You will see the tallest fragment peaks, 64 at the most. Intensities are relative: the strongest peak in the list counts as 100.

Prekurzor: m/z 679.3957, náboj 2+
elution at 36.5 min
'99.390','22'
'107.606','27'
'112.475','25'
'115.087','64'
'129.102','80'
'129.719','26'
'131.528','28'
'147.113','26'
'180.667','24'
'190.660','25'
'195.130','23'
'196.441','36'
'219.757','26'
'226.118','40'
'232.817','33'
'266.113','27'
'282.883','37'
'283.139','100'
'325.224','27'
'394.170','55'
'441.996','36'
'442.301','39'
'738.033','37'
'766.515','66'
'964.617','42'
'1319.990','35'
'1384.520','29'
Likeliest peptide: (pyro)-QGPQPTPVKPVVK
Confidence: good
Modified residues: cyclisation to pyroglutamate on the N-terminus | Calculated mass: 1356.7765 Da | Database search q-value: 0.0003 | Protein's organism: Sparus aurata | Residues whose order the peaks leave open: Q1-P3, P5-T6, P7-K9, P10-V12
Peak annotations: y(1)-H2O (129.102); y(1) (147.113); b(3) (266.113); int. GPQ (283.139); int. PVK (325.224); b(4) (394.170); y(4) (442.301); y(7) (766.515); y(9) (964.617)

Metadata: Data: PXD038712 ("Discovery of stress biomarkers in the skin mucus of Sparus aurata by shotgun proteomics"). Sample organism: Sparus aurata. Skin mucus diluted, solubilised with DTT/EDTA buffer, cleaned up with a 2D clean-up kit, SP3 preparation, trypsin/LysC digestion; nanoLC C18 (50 cm) on Q Exactive, positive DDA top-10 HCD. Sample conditions: material: skin mucus; treatment: hypoxia. Proteolysis was carried out with trypsin. Mass spectrometer: Q Exactive.